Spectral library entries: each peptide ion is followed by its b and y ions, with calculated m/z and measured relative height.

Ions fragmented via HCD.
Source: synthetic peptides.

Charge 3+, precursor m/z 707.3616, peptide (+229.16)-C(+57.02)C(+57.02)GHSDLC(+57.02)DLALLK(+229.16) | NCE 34
372.660,9 b4++
376.276,32 y1
416.176,6 b5++
473.689,56 b6++
489.360,40 y2
530.231,18 b7++
550.232,2 b2
602.444,32 y3
607.253,4 b3
610.246,10 b8++
667.760,100 b9++
673.481,33 y4
724.302,21 b10++
744.312,6 b4
759.820,17 b11++
786.565,8 y5
816.362,2 b12++
831.344,1 b5
901.592,6 y6
946.371,3 b6
1059.455,2 b7
1061.623,4 y7

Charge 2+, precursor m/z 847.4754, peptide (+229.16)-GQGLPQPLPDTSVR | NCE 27
175.119,20 y1
274.187,2 y2
287.192,8 b1
361.219,2 y3
415.250,14 b2
462.267,86 y4
472.272,20 b3
585.356,100 b4
674.347,22 y6
682.409,3 b5
787.431,2 y7
810.467,40 b6
884.484,29 y8
907.520,1 b7
1012.542,1 y9
1020.604,23 b8
1109.595,62 y10
1222.679,3 y11
1232.684,23 b10
1279.700,7 y12
1407.759,2 y13

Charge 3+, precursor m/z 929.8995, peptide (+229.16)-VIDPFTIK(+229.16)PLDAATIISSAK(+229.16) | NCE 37
329.239,35 b1
376.276,25 y1
442.323,13 b2
447.313,9 y2
534.345,12 y3
557.350,100 b3
621.377,29 y4
654.402,2 b4
686.934,38 b8++
734.461,20 y5
735.460,5 b9++
792.002,4 b10++
801.471,4 b5
847.545,9 y6
849.516,34 b11++
885.034,8 b12++
887.048,13 y13++
902.518,7 b6
920.553,15 b13++
943.590,5 y14++
948.593,13 y7
971.077,11 b14++
994.114,5 y15++
1015.603,5 b7
1019.630,7 y8
1027.619,6 b15++
1084.161,5 b16++
1090.667,24 y9
1116.174,45 y17++
1173.688,6 y18++
1205.694,8 y10
1206.711,4 b19++
1230.230,6 y19++
1415.831,27 y12

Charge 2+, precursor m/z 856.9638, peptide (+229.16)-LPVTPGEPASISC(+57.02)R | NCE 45
175.119,32 y1
335.150,10 y2
343.254,100 b1
422.182,12 y3
440.307,18 b2
535.266,8 y4
537.256,2 y10++
539.375,15 b3
622.298,9 y5
640.423,12 b4
693.335,4 y6
790.388,49 y7
794.497,2 b6
919.430,1 y8
923.540,3 b7
976.452,4 y9
1073.504,14 y10
1174.552,2 y11
1273.620,1 y12
1370.673,6 y13

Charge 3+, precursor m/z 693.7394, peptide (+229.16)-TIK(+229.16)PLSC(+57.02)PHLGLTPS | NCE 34
203.103,89 y2
304.150,22 y3
331.218,4 b1
401.284,24 b3++
444.302,4 b2
506.352,11 b5++
549.868,16 b6++
587.340,4 y6
629.883,100 b7++
678.410,5 b8++
746.939,69 b9++
801.560,5 b3
803.481,18 b10++
831.992,29 b11++
888.534,15 b12++
939.058,7 b13++
1258.759,4 b7